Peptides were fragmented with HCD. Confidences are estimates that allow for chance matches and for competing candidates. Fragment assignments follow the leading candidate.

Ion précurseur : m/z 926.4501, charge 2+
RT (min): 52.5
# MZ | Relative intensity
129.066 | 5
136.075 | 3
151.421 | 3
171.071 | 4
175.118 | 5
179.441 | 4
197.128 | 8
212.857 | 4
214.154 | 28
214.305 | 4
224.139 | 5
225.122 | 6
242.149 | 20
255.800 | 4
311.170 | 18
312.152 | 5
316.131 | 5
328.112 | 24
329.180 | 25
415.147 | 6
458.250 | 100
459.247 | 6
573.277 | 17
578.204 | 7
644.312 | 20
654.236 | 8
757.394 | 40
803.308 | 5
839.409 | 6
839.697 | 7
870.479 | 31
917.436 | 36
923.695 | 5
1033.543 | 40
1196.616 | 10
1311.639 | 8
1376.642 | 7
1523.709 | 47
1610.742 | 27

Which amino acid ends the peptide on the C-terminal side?
That is arginine (R).

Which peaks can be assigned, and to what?
* 175.12 = y1
* 458.25 = y3
* 573.28 = y4
* 644.31 = y5
* 757.39 = y6
* 870.48 = y7
* 1033.54 = y8
* 1311.64 = y10
* 1523.71 = y12
* 1610.74 = y13
* 242.15 = b2
* 329.18 = b3
* 224.14 = b2-H2O
* 225.12 = b2-NH3
* 311.17 = b3-H2O
* 312.15 = b3-NH3
* 1376.64 = b12-H2O
* 214.15 = a2
* 917.44 = precursor-H2O²⁺
* 328.11 = internal-PDD
* 415.15 = internal-SPDD
* 654.24 = internal-PDDYY
* 136.08 = immonium Y

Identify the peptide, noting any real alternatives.
QLSPDDYYILADPWR, 99%

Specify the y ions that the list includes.
y1, y3, y4, y5, y6, y7, y8, y10, y12 and y13.

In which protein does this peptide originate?
E3 ubiquitin-protein ligase Jade-2 (JADE2, Q9NQC1), residues 68 to 82.